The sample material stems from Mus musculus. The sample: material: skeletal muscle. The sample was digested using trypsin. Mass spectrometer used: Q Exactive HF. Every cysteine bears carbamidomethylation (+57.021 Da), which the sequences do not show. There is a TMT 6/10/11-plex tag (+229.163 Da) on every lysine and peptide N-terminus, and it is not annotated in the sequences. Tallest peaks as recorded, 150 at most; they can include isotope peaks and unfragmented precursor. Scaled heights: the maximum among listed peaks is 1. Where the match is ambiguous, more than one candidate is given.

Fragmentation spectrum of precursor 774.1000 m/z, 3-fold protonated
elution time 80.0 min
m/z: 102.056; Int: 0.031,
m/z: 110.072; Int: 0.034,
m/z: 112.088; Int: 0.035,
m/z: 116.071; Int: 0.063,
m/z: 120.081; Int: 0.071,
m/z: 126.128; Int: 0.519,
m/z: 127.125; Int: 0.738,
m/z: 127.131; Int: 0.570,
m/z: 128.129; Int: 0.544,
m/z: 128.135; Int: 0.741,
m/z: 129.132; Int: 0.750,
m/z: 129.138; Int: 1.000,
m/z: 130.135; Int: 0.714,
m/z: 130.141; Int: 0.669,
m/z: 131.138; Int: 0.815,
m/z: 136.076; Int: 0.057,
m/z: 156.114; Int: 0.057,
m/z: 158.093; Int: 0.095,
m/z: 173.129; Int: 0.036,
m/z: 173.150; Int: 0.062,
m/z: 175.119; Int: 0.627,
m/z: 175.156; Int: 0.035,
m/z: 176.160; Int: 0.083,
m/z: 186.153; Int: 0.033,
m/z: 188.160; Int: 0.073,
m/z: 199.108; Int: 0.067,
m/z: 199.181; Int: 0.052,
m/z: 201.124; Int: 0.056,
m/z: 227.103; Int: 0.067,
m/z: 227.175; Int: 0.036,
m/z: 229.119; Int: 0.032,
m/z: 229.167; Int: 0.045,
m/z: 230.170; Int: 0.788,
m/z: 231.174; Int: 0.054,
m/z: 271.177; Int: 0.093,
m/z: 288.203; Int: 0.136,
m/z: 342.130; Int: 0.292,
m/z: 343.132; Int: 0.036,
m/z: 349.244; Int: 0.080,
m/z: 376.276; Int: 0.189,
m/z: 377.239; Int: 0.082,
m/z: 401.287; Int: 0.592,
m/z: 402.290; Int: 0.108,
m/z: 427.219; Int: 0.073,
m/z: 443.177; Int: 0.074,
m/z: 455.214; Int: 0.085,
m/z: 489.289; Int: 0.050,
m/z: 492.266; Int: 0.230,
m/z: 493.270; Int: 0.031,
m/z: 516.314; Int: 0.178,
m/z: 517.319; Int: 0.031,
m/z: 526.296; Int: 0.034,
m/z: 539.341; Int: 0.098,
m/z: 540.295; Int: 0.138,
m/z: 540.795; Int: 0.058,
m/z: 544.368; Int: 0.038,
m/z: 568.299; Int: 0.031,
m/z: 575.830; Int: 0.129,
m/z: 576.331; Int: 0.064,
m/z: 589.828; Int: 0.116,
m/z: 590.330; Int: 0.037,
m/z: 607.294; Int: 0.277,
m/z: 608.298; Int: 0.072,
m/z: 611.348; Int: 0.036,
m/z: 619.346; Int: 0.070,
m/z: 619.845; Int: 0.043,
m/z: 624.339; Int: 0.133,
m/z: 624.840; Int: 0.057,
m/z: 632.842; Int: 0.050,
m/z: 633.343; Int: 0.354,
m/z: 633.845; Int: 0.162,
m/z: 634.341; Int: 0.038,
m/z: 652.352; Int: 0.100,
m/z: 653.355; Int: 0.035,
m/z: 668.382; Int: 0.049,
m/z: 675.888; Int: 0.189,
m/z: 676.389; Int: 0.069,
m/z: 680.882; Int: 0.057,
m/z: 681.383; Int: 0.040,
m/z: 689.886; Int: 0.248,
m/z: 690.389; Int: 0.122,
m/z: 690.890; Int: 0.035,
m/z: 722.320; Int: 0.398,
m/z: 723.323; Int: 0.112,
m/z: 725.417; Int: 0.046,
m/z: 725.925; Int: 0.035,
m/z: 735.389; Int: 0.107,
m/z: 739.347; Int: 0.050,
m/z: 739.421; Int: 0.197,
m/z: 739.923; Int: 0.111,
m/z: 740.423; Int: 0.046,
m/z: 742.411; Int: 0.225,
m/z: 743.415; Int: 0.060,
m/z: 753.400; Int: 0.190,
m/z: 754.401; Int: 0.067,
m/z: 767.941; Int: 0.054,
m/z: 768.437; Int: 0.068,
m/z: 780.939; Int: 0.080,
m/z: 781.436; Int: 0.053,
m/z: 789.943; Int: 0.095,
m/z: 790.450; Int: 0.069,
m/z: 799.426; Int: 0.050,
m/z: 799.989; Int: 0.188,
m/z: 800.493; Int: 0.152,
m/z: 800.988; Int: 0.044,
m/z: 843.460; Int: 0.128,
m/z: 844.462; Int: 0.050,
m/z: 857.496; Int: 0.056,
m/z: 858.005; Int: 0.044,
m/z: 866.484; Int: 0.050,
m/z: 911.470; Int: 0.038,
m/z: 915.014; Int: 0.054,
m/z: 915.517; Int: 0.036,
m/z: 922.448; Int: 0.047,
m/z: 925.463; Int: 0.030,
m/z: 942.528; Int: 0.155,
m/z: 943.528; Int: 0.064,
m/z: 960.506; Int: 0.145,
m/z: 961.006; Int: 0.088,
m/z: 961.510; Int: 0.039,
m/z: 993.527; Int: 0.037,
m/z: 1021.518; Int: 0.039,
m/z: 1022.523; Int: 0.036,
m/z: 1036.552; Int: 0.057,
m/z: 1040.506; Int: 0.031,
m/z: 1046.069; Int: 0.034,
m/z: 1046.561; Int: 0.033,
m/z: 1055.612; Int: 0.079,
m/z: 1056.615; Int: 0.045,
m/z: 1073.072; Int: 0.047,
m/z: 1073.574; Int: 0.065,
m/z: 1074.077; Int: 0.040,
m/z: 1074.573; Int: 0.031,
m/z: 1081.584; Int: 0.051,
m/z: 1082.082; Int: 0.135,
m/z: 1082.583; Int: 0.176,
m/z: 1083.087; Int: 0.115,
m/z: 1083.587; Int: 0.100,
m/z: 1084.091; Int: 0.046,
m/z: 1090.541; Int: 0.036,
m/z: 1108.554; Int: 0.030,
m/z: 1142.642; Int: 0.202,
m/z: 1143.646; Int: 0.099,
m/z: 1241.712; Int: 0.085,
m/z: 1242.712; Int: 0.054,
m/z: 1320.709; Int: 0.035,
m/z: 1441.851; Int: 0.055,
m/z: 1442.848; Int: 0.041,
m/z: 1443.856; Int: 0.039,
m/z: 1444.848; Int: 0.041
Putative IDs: {"FDDDKVSIVTPEDILR": "99%"}
Modifications: only the fixed ones | Elemental formula: C98[13C]8H172N22[15N]2O33 | Calculated mass: 2319.2728 Da | Mass error: +2.3 ppm | Explained intensity: 81% | Bond coverage: 14 of 15 | Protein: Ubiquitin carboxyl-terminal hydrolase 14 (Usp14, Q9JMA1) | Location: 449-464 | Organism: Mus musculus
Annotation: 102.056 (imm. E); 112.088 (imm. R-NH3); 120.081 (imm. F); 126.128 (reporter ion); 127.125 (reporter ion); 127.131 (reporter ion); 128.129 (reporter ion); 128.135 (reporter ion); 129.132 (reporter ion); 129.138 (reporter ion); 130.135 (reporter ion); 130.141 (reporter ion); 131.138 (reporter ion); 158.093 (y1-NH3); 173.129 (internal-SI-CO); 175.119 (y1); 199.108 (internal-TP); 199.181 (internal-IL-CO); 201.124 (internal-SI); 227.103 (internal-PE); 227.175 (internal-IL); 229.119 (internal-DI); 230.170 (whole tag); 231.174 (whole tag 13C); 271.177 (y2-NH3); 288.203 (y2); 342.130 (internal-PED); 343.132 (internal-PED 13C); 349.244 (a1); 377.239 (b1); 401.287 (y3); 402.290 (y3 13C); 427.219 (internal-VTPE); 443.177 (internal-TPED); 455.214 (internal-PEDI); 492.266 (b2); 493.270 (b2 13C); 516.314 (y4); 517.319 (y4 13C); 540.295 (b5^2); 540.795 (b5^2 13C); 544.368 (internal-KVS); 568.299 (internal-PEDIL); 589.828 (b6^2); 590.330 (b6^2 13C); 607.294 (b3); 608.298 (b3 13C); 624.339 (b7-H2O^2); 624.840 (b7-H2O^2 13C); 633.343 (b7^2); 633.845 (b7^2 13C); 634.341 (b7^2 13C2); 680.882 (b8-H2O^2); 681.383 (b8-H2O^2 13C); 689.886 (b8^2); 690.389 (b8^2 13C); 690.890 (b8^2 13C2); 722.320 (b4); 723.323 (b4 13C); 739.421 (b9^2); 739.923 (b9^2 13C); 740.423 (b9^2 13C2); 742.411 (y6); 743.415 (y6 13C); 780.939 (b10-H2O^2); 781.436 (b10-H2O^2 13C); 789.943 (b10^2); 790.450 (b10^2 13C); 799.989 (y12^2); 800.493 (y12^2 13C); 800.988 (y12^2 13C2); 843.460 (y7); 844.462 (y7 13C); 857.496 (y13^2); 858.005 (y13^2 13C); 915.014 (y14^2); 915.517 (y14^2 13C); 942.528 (y8); 943.528 (y8 13C); 960.506 (b13^2); 961.006 (b13^2 13C); 961.510 (b13^2 13C2); 1055.612 (y9); 1056.615 (y9 13C); 1142.642 (y10); 1143.646 (y10 13C); 1241.712 (y11); 1242.712 (y11 13C)